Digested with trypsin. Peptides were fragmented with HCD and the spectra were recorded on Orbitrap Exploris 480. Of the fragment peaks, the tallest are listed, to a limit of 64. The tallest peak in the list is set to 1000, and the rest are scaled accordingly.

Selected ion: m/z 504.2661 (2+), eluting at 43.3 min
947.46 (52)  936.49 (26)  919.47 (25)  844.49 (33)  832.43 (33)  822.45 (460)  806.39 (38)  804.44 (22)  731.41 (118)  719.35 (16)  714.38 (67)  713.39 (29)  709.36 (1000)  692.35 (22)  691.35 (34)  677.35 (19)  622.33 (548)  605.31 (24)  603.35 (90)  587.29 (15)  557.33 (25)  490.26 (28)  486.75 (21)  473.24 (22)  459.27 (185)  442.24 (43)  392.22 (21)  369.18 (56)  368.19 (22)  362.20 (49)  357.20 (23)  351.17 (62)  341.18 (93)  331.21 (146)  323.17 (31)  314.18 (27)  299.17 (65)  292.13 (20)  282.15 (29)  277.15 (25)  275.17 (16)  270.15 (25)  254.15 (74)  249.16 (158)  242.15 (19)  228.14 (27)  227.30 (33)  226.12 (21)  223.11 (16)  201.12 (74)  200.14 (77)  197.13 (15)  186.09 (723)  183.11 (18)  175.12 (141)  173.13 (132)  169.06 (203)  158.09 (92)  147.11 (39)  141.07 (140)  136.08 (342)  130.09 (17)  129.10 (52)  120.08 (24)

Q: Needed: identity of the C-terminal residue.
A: Arginine, symbol R.

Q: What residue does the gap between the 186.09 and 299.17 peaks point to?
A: Observed difference: 113.08. Matching residue: leucine or isoleucine (L/I). Residue mass: 113.08.

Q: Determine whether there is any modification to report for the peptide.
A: No.

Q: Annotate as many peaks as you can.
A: 136.08 [immonium Y], 158.09 [a2+], 169.06 [b2-NH3+], 173.13 [int. LS-CO], 175.12 [y1+], 183.11 [int. LS-H2O], 186.09 [b2+], 200.14 [int. NL-CO], 201.12 [int. LS], 228.14 [int. NL], 282.15 [b3-NH3+], 292.13 [int. YQ], 299.17 [b3+], 314.18 [y3-NH3+], 331.21 [y3+], 368.19 [b4-H2O+], 369.18 [b4-NH3+], 442.24 [y4-NH3+], 459.27 [y4+], 605.31 [y5-NH3+], 622.33 [y5+], 691.35 [y6-H2O+], 709.36 [y6+], 804.44 [y7-H2O+], 822.45 [y7+], 919.47 [y8-NH3+], 936.49 [y8+]

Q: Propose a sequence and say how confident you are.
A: ANLSYQGVR
Conf.: 99%

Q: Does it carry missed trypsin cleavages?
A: It has none.